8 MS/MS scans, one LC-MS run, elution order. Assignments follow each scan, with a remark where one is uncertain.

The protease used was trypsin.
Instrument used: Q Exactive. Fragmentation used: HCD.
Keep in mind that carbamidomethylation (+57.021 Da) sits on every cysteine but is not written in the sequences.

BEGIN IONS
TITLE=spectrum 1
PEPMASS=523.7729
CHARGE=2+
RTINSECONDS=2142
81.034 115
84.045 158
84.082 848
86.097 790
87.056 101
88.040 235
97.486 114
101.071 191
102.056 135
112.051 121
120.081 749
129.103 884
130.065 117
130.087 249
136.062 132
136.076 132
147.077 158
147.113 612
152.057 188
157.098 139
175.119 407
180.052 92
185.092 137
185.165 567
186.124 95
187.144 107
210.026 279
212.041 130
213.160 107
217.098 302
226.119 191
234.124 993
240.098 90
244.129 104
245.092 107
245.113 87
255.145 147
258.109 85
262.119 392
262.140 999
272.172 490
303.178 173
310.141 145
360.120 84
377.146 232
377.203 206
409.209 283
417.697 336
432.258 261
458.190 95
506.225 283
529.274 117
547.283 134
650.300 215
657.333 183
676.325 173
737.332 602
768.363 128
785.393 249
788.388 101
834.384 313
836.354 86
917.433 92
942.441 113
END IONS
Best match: KELGEADQR picked at isotope +1, about even / KNQERESR, less likely
Another sequence also explains some of the peaks.
Identified fragments for the first candidate: 84.08 imm. K-NH3, 86.10 imm. L/I, 175.12 y1, 88.04 imm. D, 101.07 imm. Q, 303.18 y2, 84.05 imm. E-H2O, 102.06 imm. E, 788.39 y7, 917.43 y8

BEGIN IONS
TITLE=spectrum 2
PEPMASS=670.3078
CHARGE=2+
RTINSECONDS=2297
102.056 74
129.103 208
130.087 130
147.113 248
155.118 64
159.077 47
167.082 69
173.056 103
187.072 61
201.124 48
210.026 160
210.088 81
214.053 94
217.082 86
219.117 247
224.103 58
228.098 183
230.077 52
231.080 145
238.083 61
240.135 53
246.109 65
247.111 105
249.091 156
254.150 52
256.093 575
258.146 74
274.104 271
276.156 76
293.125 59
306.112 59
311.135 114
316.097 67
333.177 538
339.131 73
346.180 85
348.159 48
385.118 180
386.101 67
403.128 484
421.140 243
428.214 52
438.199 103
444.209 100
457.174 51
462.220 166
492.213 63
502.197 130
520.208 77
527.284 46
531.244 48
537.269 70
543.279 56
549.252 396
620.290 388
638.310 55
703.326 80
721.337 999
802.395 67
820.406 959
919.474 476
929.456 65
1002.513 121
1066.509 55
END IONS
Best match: no reliable match

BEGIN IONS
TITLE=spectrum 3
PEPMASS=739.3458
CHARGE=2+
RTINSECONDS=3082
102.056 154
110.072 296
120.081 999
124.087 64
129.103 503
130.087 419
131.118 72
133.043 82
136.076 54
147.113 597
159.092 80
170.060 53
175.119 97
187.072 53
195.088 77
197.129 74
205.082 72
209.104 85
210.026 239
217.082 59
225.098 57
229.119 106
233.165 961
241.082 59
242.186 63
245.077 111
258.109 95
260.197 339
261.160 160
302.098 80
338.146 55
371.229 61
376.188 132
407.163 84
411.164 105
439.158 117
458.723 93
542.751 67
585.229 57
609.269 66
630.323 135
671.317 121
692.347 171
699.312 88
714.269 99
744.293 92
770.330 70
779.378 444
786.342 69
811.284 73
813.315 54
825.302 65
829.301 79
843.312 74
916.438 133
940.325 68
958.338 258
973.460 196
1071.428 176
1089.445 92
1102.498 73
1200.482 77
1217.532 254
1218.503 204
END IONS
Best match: unknown

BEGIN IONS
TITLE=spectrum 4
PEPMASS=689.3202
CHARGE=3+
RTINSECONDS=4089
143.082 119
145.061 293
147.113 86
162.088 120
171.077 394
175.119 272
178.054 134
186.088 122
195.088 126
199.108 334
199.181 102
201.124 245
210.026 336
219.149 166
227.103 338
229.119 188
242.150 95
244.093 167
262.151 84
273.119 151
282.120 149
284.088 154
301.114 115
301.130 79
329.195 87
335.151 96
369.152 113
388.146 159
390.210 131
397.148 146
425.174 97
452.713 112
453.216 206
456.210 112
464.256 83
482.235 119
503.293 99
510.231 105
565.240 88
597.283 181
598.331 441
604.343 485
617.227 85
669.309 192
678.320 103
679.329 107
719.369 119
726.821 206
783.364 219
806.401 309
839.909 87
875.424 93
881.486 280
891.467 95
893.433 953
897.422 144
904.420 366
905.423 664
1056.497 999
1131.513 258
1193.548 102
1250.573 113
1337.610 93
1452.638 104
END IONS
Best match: unknown

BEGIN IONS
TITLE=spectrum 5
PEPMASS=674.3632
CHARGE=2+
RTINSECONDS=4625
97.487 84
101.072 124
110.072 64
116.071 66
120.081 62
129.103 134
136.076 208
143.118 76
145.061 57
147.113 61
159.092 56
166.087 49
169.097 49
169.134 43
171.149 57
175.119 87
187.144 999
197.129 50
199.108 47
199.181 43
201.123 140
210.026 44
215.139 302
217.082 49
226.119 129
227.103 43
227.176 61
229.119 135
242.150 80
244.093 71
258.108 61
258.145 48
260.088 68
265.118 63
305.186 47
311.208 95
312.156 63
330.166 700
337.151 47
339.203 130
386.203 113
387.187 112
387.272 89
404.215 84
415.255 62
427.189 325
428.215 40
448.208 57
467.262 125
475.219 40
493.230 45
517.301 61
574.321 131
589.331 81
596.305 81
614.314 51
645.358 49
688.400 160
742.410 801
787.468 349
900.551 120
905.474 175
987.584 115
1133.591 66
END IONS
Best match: SGDTSIVVSDIVR, highly likely
Identified fragments: 787.47 y7, 688.40 y6, 900.55 y8, 987.58 y9, 387.27 y3, 175.12 y1, 589.33 y5, 260.09 b3, 145.06 b2

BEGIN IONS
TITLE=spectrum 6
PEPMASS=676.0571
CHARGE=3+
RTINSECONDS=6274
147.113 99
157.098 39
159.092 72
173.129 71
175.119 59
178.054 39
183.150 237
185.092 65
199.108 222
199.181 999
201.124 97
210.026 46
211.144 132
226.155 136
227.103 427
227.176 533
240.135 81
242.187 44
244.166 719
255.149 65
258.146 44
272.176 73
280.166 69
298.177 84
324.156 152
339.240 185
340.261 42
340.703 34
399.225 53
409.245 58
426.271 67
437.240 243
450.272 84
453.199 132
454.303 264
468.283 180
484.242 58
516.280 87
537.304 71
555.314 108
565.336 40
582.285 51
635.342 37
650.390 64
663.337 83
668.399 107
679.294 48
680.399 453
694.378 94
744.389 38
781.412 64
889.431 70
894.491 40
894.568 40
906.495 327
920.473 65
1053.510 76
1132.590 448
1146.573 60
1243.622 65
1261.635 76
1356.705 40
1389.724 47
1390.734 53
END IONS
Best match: no reliable match

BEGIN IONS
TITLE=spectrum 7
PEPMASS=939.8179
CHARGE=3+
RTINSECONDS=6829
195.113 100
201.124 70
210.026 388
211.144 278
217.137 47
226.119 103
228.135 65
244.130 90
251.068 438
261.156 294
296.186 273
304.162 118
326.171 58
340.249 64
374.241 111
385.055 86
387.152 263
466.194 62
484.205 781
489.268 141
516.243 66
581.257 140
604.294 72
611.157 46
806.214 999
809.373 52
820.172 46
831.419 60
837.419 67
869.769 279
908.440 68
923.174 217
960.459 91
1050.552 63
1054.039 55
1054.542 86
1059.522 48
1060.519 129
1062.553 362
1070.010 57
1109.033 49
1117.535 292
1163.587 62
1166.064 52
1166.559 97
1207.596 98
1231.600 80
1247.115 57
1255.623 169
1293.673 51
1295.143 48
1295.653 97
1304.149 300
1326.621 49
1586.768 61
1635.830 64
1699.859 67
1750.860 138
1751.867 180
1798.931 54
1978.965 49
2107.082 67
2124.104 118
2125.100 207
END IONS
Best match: LPPPSSDPEVVLN[Deamidated]LNRDEVQQDINK, less likely / LPPPSSDPEVVLNLN[Deamidated]RDEVQQDINK, less likely / LPPPSSDPEVVLNLNRDEVQQ[Deamidated]DINK, less likely / LPPPSSDPEVVLNLNRDEVQ[Deamidated]QDINK, less likely
These differ only in where the modification sits.
Identified fragments for the first candidate: 484.21 int. PPSSD, 1062.55 y18²⁺, 1304.15 y23²⁺, 261.16 y2, 869.77 y23³⁺, 211.14 b2, 387.15 int. PSSD, 2125.10 y18 M+1, 1255.62 y22²⁺, 489.27 y4, 581.26 int. PPPSSD, 2124.10 y18, 374.24 y3, 1295.65 y23-H2O²⁺ M+1, 244.13 y2-NH3, 1054.54 y18-NH3²⁺ M+1, 1699.86 y14, 837.42 y22³⁺, 2107.08 y18-NH3, 1163.59 y20²⁺, 1586.77 y13, 326.17 int. PEV, 1247.12 y22-NH3²⁺, 1054.04 y18-NH3²⁺, 1798.93 y15, 1295.14 y23-H2O²⁺

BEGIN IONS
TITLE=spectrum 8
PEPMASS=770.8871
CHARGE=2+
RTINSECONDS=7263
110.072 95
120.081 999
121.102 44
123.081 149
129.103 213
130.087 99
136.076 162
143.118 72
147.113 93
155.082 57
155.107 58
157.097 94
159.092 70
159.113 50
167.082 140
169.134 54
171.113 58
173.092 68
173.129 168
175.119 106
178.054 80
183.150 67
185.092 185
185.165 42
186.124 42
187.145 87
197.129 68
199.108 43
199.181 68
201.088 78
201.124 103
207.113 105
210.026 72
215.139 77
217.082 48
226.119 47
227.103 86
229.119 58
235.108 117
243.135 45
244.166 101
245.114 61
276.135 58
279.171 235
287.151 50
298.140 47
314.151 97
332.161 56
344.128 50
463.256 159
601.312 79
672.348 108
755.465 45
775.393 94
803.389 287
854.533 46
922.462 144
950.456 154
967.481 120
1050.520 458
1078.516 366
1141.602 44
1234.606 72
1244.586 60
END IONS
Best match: FRAPEAMFQPSFL, almost certain
Identified fragments: 120.08 imm. F, 1050.52 a9, 1078.52 b9, 803.39 b7, 279.17 y2, 463.26 y4, 950.46 b8, 922.46 a8, 672.35 b6, 314.15 int. PSF-H2O, 775.39 a7, 601.31 b5, 1244.59 b11-H2O, 332.16 int. PSF, 287.15 b2-NH3, 298.14 int. APE